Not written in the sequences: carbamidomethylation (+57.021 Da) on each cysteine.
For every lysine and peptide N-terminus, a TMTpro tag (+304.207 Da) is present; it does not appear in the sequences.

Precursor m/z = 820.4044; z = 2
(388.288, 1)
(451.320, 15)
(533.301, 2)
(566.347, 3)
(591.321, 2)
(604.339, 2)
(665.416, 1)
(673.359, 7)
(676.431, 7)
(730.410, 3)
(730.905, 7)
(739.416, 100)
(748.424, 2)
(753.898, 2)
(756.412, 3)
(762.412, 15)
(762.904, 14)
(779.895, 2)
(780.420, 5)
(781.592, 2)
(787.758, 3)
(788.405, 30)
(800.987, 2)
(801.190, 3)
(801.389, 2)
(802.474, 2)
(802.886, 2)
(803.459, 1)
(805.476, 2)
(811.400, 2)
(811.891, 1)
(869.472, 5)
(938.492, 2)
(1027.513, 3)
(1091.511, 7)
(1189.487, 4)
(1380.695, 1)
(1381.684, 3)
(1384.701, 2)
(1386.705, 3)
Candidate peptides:
1. NNAS(+79.97)GM(+15.99)VDK (99%)
Modifications: phosphorylation on S4 and oxidation on M6; Molecular formula: C52[13C]14H113N14[15N]4O25PS; Calculated monoisotopic mass: 1638.7934 Da; Mass error: +0.5 ppm; Matched intensity: 31%; Bonds covered: 6 of 8; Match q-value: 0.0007; Organism: Plasmodium falciparum; Neutral mass: 1638.794 Da; Stretches of unproven order: N1-N2, G5-M6
Assignments: 451.320 [y1], 533.301 [b2], 566.347 [y2], 604.339 [b3], 665.416 [y3], 673.359 [b4-H3PO4], 788.405 [precursor-CH4SO++], 805.476 [y5-CH4SO], 811.400 [precursor-H2O++], 811.891 [precursor-NH3++], 869.472 [y5], 938.492 [y6-H3PO4], 1091.511 [b8-H3PO4], 1189.487 [b8]

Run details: The biological material was derived from Plasmodium falciparum 3D7. The sample: strain: 3D7; material: schizonts; treatment: compound 2 for 2 h then washout for 15 min; extract: phosphopeptides (SMOAC TiO2 and Fe-NTA), high pH reversed-phase fraction; tmt mix: PKG-GFP control, pkg T695A and pkg T695E lines (rapamycin treated), 3 biological x 2 technical replicates; fraction: 4. Peptides were generated by digestion with trypsin. The measurements used Orbitrap Eclipse as the mass spectrometer and CID for fragmentation.